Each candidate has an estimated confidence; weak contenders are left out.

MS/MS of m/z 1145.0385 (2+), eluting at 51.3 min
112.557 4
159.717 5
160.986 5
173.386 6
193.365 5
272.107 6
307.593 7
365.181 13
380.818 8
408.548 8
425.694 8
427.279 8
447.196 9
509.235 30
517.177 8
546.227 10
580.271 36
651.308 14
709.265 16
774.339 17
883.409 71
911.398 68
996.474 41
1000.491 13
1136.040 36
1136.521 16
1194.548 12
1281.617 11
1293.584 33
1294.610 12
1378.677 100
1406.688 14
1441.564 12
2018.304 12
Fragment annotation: 365.181 is y3 | 509.235 is y5 | 580.271 is y6 | 651.308 is y7 | 883.409 is y9 | 996.474 is y10 | 1281.617 is y12 | 1378.677 is y13 | 1000.491 is y19++ | 546.227 is b6 | 774.339 is b8 | 911.398 is b9 | 1194.548 is b11 | 1293.584 is b12 | 1406.688 is b13 | 272.107 is b3-H2O | 1136.040 is p-H2O++ | 1136.521 is p-NH3++
Proposed peptide: MSAGQALDHPWVITMAAGSSMK - 99%
Chemical formula: C98H157N27O30S3
Theoretical neutral mass: 2288.0752 Da
Precursor mass error: -5.6 ppm
Intensity explained: 80%
Bonds covered: 12 of 21
Protein match: Serine/threonine-protein kinase H2 (PSKH2, Q96QS6)
Location: 309-330
Species: Homo sapiens
Measured neutral mass: 2288.062 Da
Order not fixed by the main ion series: M1-A3, G4-A6, L7-D8, T14-M15, G18-S19, S20-K22

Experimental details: Organism: Homo sapiens. The digest was prepared with trypsin. Acquired with HCD fragmentation.